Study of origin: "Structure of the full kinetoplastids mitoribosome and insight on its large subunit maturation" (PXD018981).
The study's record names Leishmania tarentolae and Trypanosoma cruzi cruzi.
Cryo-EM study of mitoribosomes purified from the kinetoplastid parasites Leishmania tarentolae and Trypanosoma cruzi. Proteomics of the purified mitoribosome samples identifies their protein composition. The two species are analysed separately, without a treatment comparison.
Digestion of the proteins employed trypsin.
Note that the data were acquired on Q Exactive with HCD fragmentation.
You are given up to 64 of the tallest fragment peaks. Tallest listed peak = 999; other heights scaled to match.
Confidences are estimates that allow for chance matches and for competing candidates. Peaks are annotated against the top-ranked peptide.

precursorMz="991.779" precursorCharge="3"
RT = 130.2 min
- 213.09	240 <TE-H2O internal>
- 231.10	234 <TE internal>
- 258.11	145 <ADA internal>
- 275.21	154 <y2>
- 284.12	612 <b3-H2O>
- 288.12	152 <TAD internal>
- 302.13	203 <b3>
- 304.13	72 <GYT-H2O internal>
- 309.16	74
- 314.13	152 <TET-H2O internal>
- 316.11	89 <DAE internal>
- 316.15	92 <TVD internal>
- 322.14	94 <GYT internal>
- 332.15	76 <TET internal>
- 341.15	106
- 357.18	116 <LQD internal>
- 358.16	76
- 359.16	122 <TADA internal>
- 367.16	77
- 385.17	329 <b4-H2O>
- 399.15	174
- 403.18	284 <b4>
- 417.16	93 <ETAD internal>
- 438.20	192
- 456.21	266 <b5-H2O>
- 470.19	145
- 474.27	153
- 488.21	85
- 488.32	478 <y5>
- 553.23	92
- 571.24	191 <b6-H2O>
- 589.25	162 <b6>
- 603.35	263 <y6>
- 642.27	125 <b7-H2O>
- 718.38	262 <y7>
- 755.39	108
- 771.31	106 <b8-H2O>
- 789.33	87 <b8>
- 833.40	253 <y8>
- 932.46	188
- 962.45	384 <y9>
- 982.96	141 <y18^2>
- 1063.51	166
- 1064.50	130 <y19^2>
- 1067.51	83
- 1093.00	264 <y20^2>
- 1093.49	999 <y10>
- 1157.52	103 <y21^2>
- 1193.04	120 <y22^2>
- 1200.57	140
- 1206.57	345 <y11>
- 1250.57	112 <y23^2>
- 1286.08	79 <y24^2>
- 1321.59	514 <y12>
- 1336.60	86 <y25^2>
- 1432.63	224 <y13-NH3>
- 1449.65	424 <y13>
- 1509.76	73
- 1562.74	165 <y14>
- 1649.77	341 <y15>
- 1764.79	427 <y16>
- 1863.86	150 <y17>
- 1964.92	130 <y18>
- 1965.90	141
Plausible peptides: {"ATETADAEGYTVDSLQDIMEDDDGGVKK": "99%"}
Molecular formula: C122H193N31O53S
Monoisotopic mass: 2972.3081 Da
Bond coverage: 22 of 27
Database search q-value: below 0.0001
Protein's organism: Leishmania tarentolae
Measured neutral mass: 2972.315 Da